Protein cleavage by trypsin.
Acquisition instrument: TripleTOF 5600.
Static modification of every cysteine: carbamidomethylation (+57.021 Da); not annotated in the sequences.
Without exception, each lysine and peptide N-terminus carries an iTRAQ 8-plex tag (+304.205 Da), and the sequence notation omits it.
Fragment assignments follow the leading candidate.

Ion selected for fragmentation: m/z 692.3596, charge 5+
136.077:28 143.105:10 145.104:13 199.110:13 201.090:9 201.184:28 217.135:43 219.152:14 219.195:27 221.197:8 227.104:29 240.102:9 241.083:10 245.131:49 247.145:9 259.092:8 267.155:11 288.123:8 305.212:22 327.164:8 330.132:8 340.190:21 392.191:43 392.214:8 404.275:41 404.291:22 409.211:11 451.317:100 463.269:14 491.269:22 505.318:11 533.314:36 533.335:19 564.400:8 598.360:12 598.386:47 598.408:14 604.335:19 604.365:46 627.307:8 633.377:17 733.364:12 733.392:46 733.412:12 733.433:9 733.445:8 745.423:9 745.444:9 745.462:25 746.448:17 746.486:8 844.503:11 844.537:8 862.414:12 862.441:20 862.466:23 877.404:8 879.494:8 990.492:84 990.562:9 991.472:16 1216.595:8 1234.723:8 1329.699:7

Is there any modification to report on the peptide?
None.

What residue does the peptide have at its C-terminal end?
Lysine (K)

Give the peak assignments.
y1 +K	451.317
y2 +F	598.386
y3 +F	745.462
y4 +V	844.537
b1 +V	404.275
b2 +E	533.314
b3 +A	604.365
b4 +E	733.412
b5 +E	862.441
b6 +Q	990.492
b8 +PE	1216.595
b9 +I	1329.699
internal-EAE	330.132
Imm-Y	136.077
intact tag	305.212

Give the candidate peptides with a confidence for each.
#1 VEAEEQPEISEAYSVSAVPFFVFFK (99%)

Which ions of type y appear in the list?
y1, y2, y3 and y4.

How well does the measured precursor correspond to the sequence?
-9.8 ppm, based on a calculated m/z of 692.3664.

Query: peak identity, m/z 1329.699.
Assignment for m/z 1329.699: b9, i.e. the first 9 residues (VEAEEQPEI), charge 1+.

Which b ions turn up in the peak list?
b1, b2, b3, b4, b5, b6, b8 and b9.